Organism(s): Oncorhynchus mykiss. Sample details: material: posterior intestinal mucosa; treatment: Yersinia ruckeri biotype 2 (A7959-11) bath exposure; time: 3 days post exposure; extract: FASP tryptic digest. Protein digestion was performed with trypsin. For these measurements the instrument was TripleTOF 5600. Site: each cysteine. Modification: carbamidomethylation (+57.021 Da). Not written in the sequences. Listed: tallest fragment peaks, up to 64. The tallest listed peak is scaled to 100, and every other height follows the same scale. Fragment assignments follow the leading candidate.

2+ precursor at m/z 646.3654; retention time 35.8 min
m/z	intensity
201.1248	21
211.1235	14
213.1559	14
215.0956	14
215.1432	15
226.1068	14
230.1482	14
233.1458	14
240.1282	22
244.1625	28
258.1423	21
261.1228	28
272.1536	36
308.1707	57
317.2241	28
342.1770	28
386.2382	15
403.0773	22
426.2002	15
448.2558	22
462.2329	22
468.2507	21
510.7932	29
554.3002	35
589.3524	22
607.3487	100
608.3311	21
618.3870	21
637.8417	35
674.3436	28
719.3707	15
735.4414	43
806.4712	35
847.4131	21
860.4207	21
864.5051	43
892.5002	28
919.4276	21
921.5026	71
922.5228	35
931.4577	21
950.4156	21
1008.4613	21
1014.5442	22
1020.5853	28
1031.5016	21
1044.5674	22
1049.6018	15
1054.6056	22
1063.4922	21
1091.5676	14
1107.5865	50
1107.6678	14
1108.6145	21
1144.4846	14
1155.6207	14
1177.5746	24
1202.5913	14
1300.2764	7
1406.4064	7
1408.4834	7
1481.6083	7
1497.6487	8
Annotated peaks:
- 607.3487: y5
- 921.5026: y8
- 1107.5865: y10
- 735.4414: y6
- 554.3002: y10^2+
- 637.8417: prec-NH3^2+
- 806.4712: y7
- 510.7932: y9^2+
- 244.1625: a3
- 1020.5853: y9
- 1044.5674: b10
- 468.2507: b5-H2O
- 230.1482: y2-H2O
Hits:
- ALSVDAKPYVTK 0.99
Modified residues: none
Elemental formula: C59H98N14O18
Calculated monoisotopic mass: 1290.7184 Da
Bonds covered: 7 of 11
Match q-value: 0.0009
Neutral mass: 1290.716 Da
Stretches of unproven order: A1-L2, P8-V10, T11-K12